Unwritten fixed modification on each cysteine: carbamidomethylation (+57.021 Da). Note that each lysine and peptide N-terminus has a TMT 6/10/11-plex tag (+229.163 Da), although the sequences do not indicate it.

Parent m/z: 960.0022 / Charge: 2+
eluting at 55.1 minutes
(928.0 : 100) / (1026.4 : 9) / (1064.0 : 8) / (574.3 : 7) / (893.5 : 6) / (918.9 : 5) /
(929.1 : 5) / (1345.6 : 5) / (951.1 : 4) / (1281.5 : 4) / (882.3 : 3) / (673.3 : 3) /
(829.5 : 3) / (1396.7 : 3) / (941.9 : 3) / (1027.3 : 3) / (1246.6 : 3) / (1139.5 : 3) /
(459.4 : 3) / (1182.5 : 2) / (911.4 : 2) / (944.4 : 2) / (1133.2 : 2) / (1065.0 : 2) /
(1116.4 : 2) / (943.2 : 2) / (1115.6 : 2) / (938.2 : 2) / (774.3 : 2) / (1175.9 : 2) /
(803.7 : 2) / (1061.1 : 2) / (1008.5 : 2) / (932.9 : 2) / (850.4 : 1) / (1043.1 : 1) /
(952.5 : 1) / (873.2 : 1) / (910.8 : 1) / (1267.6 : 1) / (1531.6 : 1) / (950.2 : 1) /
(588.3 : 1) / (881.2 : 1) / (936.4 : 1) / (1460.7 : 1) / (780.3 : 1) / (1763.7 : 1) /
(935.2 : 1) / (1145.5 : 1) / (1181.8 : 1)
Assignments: 459.4 (b3), 574.3 (b4), 673.3 (b5), 780.3 (y4), 911.4 (b7), 951.1 (precursor-H2O++), 1026.4 (b8), 1027.3 (b8 iso1), 1139.5 (b9), 1246.6 (y8), 1267.6 (b10), 1345.6 (y9), 1396.7 (b11)
First choice: GTADVTHDLQEM(ox)K
Certainty: near certain
Precursor error: +1.4 ppm | Explained intensity: 20% | Bonds covered: 8 of 12 | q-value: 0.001 | Measured neutral mass: 1917.990 Da

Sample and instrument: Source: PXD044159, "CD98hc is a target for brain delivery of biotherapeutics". Sample source (organism): Homo sapiens. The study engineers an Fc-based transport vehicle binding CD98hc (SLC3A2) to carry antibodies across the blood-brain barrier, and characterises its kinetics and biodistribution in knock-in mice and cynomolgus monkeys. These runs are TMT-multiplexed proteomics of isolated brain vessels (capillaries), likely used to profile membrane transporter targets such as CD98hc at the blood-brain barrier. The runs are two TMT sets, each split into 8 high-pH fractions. The protease here was trypsin. Fragmentation was carried out by CID, with Orbitrap Fusion as the instrument. Fragment m/z values are accurate only to about 0.5.